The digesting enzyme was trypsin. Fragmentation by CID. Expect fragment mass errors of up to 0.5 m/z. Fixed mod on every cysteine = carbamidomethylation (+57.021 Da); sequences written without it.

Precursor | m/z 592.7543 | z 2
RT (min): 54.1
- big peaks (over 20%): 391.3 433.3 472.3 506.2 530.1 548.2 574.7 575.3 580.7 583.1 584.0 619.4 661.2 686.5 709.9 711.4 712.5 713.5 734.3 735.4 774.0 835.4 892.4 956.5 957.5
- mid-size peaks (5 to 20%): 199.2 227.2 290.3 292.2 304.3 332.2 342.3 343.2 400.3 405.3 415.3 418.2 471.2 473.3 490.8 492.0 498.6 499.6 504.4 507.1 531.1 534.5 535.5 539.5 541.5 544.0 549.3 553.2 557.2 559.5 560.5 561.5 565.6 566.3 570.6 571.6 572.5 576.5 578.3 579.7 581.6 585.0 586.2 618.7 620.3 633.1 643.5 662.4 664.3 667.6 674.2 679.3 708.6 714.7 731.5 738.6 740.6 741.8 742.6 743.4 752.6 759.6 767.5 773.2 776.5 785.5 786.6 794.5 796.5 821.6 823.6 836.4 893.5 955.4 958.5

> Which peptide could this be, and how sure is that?
EGYTDLDTDR
P(correct): 99%
Not ruled out: -

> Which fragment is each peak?
584.0: precursor-H2O++
506.2: y4
734.3: y6
619.4: y5
835.4: y7
391.3: y3
433.3: b4-H2O
735.4: y6 isotope
566.3: b5
507.1: y4 isotope
836.4: y7 isotope
620.3: y5 isotope
776.5: b7-H2O
679.3: b6
332.2: b3-H2O
418.2: y7++

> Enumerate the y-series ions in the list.
y3, y4, y5, y6 and y7.

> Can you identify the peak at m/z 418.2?
m/z 418.2 corresponds to y7++, i.e. the last 7 residues (TDLDTDR), charge 2+.

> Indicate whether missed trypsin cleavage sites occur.
Missed sites: 0.